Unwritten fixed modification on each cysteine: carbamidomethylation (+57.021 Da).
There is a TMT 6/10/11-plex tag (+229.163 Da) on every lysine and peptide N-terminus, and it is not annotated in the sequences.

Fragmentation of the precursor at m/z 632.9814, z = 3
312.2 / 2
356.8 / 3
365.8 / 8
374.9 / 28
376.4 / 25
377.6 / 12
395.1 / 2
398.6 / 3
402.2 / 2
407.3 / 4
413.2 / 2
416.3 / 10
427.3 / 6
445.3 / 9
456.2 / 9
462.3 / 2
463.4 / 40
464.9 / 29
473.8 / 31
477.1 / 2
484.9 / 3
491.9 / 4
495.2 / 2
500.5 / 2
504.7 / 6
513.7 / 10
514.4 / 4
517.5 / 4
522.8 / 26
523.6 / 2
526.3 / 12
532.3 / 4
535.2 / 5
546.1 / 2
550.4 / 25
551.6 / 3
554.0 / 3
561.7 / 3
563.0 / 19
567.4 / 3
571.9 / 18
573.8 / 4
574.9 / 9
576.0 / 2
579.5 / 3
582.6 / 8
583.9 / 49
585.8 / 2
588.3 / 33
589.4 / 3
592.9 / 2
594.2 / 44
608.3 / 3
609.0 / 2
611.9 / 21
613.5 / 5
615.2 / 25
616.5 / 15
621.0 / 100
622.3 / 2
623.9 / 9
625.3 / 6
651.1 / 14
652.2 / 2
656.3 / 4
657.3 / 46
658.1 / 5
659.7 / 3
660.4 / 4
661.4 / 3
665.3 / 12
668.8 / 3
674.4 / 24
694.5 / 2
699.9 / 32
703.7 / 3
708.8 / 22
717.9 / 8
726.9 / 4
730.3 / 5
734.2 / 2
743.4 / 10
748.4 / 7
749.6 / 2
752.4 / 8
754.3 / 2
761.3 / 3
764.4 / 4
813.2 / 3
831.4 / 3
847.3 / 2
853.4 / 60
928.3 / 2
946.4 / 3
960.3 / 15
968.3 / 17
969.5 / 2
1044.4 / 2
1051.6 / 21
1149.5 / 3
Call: SQPDPVDT(ph)PTSSK (secure, 99%)
Modifications: phosphorylation on T8
Precursor error: -3.1 ppm
Intensity explained: 58%
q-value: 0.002
Protein match: Proliferation marker protein Ki-67 (MKI67, P46013)
Order taken from the database: S1-Q2, P3-D4, P5-V6
Peak labels: 621.0 -> y9^2, 853.4 -> b6, 657.3 -> b4, 463.4 -> y2, 473.8 -> y7-H3PO4^2, 374.9 -> y5^2, 522.8 -> y7^2, 550.4 -> y3, 376.4 -> y1, 674.4 -> b10^2, 708.8 -> b11-H2O^2, 611.9 -> y9-H2O^2, 1051.6 -> b8-H3PO4, 571.9 -> y9-H3PO4^2, 968.3 -> b7, 651.1 -> y4, 665.3 -> b10-H2O^2, 526.3 -> b8-H3PO4^2, 513.7 -> y7-H2O^2, 416.3 -> y6-H3PO4^2, 623.9 -> b9^2, 456.2 -> y6-H2O^2, 445.3 -> b2 or y2-H2O, 574.9 -> b9-H3PO4^2, 752.4 -> b12-H2O^2, 748.4 -> y5, 658.1 -> b4 M+1, 726.9 -> y11^2, 532.3 -> y3-H2O, 831.4 -> y6-H3PO4, 946.4 -> y7-H3PO4, 1149.5 -> b8, 652.2 -> y4 M+1, 749.6 -> y5 M+1, 1044.4 -> y7, 969.5 -> b7 M+1

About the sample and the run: Source organism: Homo sapiens. Sample conditions: strain: HEK293T; material: cells; extract: phosphopeptide enrichment (Fe-NTA); fraction: 4. The protease used was trypsin. Mass spectrometer: Orbitrap Fusion Lumos. Fragmentation method: CID. Fragments were measured at unit resolution, so match them within 0.5 m/z.